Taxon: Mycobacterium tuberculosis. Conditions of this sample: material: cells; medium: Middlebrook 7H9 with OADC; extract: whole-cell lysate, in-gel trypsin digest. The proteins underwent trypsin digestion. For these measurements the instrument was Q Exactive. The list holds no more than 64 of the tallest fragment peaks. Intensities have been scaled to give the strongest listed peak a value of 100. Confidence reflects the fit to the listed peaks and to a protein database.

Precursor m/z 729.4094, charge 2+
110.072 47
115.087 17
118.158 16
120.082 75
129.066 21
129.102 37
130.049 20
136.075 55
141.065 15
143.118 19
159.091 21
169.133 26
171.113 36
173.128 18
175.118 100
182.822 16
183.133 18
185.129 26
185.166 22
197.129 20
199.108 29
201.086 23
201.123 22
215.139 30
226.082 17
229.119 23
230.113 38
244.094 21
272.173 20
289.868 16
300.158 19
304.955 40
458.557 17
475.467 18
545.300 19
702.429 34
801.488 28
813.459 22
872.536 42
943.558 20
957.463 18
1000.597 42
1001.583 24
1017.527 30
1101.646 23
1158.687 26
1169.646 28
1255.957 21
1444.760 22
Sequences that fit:
1. LGEGTGAAVALMVLR	99%
Theoretical neutral mass: 1456.8072 Da; Precursor error: -2.0 ppm; Backbone bonds with an ion: 9 of 14; Protein match: Nicotinate-nucleotide--dimethylbenzimidazole phosphoribosyltransferase (cobT, P9WP85); Position in protein: 312-326; Species: Mycobacterium tuberculosis
Peak assignments: {"175.12": "y1", "872.54": "y8", "1000.60": "y10", "230.11": "internal TGA", "171.11": "b2", "702.43": "y6", "801.49": "y7", "1158.69": "y12", "1101.65": "y11", "244.09": "internal GEG", "943.56": "y9", "143.12": "a2", "300.16": "b3", "226.08": "internal GEG-H2O"}